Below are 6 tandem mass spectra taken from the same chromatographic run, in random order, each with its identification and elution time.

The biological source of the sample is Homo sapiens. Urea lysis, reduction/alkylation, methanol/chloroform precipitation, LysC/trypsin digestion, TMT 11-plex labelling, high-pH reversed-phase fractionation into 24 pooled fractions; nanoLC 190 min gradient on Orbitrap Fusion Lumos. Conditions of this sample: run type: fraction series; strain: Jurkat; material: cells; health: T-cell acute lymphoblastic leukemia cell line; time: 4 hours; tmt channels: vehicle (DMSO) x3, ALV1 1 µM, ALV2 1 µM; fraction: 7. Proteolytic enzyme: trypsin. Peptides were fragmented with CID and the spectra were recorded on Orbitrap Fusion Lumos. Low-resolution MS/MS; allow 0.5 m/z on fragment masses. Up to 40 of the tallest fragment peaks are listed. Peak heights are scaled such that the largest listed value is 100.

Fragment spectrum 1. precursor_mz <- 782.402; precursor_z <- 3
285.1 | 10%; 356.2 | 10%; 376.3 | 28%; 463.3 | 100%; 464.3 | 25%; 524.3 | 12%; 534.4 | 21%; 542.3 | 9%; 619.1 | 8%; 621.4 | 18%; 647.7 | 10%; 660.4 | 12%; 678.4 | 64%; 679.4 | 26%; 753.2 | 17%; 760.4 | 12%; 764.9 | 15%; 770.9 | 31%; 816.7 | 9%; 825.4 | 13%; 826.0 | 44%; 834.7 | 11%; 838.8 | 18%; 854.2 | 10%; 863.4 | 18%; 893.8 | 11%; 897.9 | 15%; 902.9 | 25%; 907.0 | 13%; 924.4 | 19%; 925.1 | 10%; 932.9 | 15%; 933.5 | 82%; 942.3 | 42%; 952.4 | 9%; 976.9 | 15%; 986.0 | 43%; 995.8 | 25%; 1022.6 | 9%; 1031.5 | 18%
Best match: NAVASVQNGPGGGPSSSSIGSASK[TMT6plex] 99%
Labelled peaks:
* 463.3 = y2
* 678.4 = y5
* 942.3 = b22++
* 376.3 = y1
* 679.4 = y5 isotope
* 995.8 = y20++
* 464.3 = y2 isotope
* 534.4 = y3
* 1031.5 = y21++
* 621.4 = y4
* 838.8 = y17++
* 753.2 = y15++
* 524.3 = b6-H2O
* 660.4 = y5-H2O
* 834.7 = b19++
* 356.2 = b4
* 647.7 = y12++ or b15++
* 285.1 = b3
* 952.4 = y19++
* 542.3 = b6
* 619.1 = y11++
Eluted at 35.0 min

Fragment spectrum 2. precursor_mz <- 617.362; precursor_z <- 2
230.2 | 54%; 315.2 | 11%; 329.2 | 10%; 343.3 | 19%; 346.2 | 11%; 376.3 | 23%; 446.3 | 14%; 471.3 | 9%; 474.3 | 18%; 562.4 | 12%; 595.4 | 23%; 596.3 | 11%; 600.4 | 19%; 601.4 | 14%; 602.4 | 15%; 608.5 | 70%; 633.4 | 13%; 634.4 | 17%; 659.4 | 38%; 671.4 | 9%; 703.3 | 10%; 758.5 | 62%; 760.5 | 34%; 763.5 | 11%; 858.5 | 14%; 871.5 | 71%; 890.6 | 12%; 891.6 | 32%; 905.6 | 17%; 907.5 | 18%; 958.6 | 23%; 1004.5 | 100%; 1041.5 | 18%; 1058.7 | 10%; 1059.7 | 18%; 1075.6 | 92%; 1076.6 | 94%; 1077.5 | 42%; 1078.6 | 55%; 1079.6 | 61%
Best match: [TMT6plex]-PFGQVISTR 99%
Labelled peaks:
* 871.5 = b6
* 608.5 = precursor-H2O++
* 758.5 = b5
* 659.4 = b4
* 760.5 = y7
* 958.6 = b7
* 343.3 = y6-H2O++
* 907.5 = y8
* 474.3 = b2
* 1041.5 = b8-H2O
* 1059.7 = b8
* 446.3 = a2
* 890.6 = y8-NH3
* 346.2 = y3-NH3
* 703.3 = y6
Eluted at 77.2 min

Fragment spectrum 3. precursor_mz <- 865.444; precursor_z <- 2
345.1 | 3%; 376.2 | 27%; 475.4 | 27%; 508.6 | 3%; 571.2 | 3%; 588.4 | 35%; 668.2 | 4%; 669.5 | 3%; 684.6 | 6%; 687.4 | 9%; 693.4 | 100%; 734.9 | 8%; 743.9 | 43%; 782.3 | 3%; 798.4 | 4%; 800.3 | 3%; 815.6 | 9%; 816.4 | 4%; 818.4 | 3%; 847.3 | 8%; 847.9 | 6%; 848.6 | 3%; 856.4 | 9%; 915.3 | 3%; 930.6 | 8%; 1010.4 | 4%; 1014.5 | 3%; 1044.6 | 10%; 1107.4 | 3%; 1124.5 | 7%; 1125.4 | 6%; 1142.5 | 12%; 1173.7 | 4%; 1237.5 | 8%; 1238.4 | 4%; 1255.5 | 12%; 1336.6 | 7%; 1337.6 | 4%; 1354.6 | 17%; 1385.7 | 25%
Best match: DQTPDENDQVIVK[TMT6plex] 99%
Labelled peaks:
* 693.4 = y10++
* 743.9 = y11++
* 588.4 = y3
* 475.4 = y2
* 376.2 = y1
* 1385.7 = y10
* 1354.6 = b12
* 1142.5 = b10
* 1255.5 = b11
* 1044.6 = y7
* 687.4 = y4
* 856.4 = precursor-H2O++
* 815.6 = y5
* 1237.5 = b11-H2O
* 930.6 = y6
* 734.9 = y11-H2O++
* 1124.5 = b10-H2O
* 1336.6 = b12-H2O
* 816.4 = y5 isotope
* 668.2 = b6-H2O
* 1173.7 = y8
* 345.1 = b3
* 800.3 = b7
* 782.3 = b7-H2O
* 915.3 = b8
* 669.5 = y4-H2O
Eluted at 40.0 min

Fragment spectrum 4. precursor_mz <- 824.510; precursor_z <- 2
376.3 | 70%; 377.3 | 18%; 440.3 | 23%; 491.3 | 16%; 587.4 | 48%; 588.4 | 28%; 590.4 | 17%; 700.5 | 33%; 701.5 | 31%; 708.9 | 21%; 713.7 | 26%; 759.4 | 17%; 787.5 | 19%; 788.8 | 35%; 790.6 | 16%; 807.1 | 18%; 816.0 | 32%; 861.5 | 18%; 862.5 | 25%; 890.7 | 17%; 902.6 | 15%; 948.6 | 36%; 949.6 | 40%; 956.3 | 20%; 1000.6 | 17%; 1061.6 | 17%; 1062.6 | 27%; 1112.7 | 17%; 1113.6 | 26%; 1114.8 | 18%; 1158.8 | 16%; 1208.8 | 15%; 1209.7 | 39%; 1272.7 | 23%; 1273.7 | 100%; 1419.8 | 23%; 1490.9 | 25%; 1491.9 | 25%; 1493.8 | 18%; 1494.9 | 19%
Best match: [TMT6plex]-PIFISGTIVDK[TMT6plex] 99%
Labelled peaks:
* 376.3 = y1
* 587.4 = b3
* 948.6 = y7
* 700.5 = b4
* 1272.7 = b10
* 440.3 = b2
* 787.5 = b5
* 861.5 = y6
* 377.3 = y1 isotope
* 1061.6 = y8
* 590.4 = y3
* 491.3 = y2
* 1208.8 = y9
Eluted at 169.0 min

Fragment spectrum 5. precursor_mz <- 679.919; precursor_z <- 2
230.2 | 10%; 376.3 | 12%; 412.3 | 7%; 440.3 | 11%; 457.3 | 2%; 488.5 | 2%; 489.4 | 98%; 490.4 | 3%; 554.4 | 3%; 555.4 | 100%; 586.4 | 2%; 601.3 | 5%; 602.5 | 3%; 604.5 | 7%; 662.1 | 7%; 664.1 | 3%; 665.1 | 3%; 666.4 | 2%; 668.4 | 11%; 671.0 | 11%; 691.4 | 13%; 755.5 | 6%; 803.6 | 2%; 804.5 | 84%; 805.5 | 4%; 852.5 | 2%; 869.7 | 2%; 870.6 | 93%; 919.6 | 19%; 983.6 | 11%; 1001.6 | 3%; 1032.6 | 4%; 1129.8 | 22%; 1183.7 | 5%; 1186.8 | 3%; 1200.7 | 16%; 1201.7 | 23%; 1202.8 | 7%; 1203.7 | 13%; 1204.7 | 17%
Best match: [TMT6plex]-PIDLSDLK[TMT6plex] 99%
Labelled peaks:
* 555.4 = b3
* 489.4 = y2
* 870.6 = b6
* 804.5 = y5
* 919.6 = y6
* 691.4 = y4
* 376.3 = y1
* 440.3 = b2
* 668.4 = b4
* 671.0 = precursor-H2O++
* 983.6 = b7
* 604.5 = y3
* 412.3 = a2
* 755.5 = b5
* 805.5 = y5 isotope
* 1032.6 = y7
* 490.4 = y2 isotope
* 852.5 = b6-H2O
* 586.4 = y3-H2O
Eluted at 136.6 min

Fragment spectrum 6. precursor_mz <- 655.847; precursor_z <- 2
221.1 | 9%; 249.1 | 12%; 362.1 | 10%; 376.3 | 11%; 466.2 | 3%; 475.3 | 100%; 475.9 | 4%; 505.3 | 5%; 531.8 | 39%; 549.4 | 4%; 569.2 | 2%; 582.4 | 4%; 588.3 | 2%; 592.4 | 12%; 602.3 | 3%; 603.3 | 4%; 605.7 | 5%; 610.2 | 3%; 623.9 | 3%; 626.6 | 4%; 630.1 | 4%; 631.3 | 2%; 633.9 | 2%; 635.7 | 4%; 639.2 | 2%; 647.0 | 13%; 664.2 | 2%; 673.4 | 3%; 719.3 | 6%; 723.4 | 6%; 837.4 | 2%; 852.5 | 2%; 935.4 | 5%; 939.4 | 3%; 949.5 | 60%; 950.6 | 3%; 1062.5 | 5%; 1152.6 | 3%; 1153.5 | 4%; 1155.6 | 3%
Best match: TFLPEMSEK[TMT6plex] 99%
Labelled peaks:
* 475.3 = y6++
* 949.5 = y6
* 531.8 = y7++
* 647.0 = precursor-H2O++
* 592.4 = y3
* 249.1 = b2
* 376.3 = y1
* 362.1 = b3
* 221.1 = a2
* 723.4 = y4
* 719.3 = b6
* 505.3 = y2
* 935.4 = b8
* 1062.5 = y7
* 950.6 = y6 isotope
* 852.5 = y5
* 588.3 = b5
Eluted at 84.6 min